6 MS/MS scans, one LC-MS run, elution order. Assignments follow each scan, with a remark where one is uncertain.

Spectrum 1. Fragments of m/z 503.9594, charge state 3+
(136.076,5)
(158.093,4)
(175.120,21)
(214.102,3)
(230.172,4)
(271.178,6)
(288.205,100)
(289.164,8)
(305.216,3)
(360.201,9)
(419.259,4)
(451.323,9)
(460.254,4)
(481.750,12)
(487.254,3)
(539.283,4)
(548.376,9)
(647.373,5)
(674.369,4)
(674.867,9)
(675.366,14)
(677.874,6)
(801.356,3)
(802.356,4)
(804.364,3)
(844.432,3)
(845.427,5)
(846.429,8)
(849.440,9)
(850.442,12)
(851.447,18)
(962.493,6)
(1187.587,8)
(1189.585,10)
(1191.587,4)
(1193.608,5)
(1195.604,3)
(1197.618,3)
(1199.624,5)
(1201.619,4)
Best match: no confident match

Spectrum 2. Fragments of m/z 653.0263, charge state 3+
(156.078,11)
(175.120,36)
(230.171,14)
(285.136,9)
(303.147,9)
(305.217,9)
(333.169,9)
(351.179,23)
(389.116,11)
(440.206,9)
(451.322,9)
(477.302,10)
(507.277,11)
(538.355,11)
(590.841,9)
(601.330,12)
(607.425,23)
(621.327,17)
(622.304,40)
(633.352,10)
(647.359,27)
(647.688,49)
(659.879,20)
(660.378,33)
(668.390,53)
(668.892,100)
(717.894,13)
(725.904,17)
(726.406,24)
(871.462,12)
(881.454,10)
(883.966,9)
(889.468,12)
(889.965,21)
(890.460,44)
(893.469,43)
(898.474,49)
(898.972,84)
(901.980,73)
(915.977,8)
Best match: [TMTpro]-SDDNRESLEK[TMTpro]R - 40%
Interpreted peaks: y1 = 175.120, y2 = 607.425, y8^2 = 668.390, y9^2 = 725.904, b2 = 507.277, b3 = 622.304, y8-17^2 = 659.879, precursor-17^3 = 647.359, whole tag = 305.217, precursor-17^3 iso1 = 647.688, y9^2 iso1 = 726.406

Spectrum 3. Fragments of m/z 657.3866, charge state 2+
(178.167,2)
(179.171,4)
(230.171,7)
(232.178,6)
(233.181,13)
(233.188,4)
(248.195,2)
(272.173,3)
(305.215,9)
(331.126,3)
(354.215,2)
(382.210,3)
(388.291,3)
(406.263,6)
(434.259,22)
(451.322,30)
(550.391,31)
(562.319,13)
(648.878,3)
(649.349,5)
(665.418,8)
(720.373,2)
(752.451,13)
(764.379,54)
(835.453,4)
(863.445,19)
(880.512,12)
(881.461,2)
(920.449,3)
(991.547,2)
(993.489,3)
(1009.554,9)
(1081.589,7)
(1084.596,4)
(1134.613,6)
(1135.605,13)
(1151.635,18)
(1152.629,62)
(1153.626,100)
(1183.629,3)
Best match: [TMTpro]-AADSDVK[TMTpro] - 60%
Interpreted peaks: y1 = 451.322, y2 = 550.391, y3 = 665.418, y4 = 752.451, b3 = 562.319, b4 = 649.349, b5 = 764.379, b6 = 863.445, a6 = 835.453, precursor-17^2 = 648.878, whole tag = 305.215

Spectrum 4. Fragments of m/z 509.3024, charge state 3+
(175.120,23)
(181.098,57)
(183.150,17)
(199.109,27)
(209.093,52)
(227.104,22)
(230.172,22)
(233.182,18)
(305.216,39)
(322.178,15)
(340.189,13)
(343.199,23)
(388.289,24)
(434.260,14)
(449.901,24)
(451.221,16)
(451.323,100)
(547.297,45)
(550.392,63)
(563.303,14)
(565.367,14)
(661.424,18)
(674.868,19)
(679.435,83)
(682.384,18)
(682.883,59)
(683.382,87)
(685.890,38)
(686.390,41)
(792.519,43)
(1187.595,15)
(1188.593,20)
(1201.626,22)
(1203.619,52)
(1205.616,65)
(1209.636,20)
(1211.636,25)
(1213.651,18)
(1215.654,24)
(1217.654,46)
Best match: [TMTpro]-EEERLNK[TMTpro] - 50%
Interpreted peaks: y1 = 451.323, y2 = 565.367, b1 = 434.260, b2 = 563.303, y3-17 = 661.424, whole tag = 305.216

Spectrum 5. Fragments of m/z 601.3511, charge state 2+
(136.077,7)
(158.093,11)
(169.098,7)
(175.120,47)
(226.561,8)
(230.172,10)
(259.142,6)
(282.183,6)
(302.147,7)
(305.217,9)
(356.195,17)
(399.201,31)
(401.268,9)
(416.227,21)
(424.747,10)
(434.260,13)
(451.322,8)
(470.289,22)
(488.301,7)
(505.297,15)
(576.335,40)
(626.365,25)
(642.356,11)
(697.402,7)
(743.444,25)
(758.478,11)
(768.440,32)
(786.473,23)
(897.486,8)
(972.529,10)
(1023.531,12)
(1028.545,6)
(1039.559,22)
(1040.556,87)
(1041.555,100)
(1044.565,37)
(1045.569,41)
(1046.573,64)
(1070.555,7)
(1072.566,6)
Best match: [TMTpro]-EAAVSPAPR - 65%
Interpreted peaks: y1 = 175.120, y6 = 626.365, y7 = 697.402, y8 = 768.440, b1 = 434.260, b2 = 505.297, b3 = 576.335, y1-17 = 158.093, whole tag = 305.217

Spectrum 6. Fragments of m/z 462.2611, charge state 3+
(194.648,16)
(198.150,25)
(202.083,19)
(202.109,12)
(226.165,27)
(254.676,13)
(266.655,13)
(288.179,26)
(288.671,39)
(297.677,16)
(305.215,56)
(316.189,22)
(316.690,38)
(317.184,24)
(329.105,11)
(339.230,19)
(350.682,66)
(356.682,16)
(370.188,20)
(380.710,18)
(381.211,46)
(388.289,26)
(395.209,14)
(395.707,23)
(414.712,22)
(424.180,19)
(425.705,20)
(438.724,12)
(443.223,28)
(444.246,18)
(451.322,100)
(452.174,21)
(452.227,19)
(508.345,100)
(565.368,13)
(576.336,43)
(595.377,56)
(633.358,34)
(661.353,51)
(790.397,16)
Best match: unidentified

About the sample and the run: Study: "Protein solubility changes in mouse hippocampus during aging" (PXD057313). Source species: Mus musculus. The study examines how protein solubility changes in the mouse hippocampus during aging, profiling soluble and insoluble protein fractions. Samples from different ages and fractions were labelled with 18-plex TMT, pooled, and fractionated by basic pH reverse phase chromatography, so each run holds all conditions. Recorded for this sample: run type: fraction series; material: hippocampus; fraction: 27. The proteins underwent trypsin digestion. MS2 spectra: HCD, acquired on Orbitrap Exploris 480.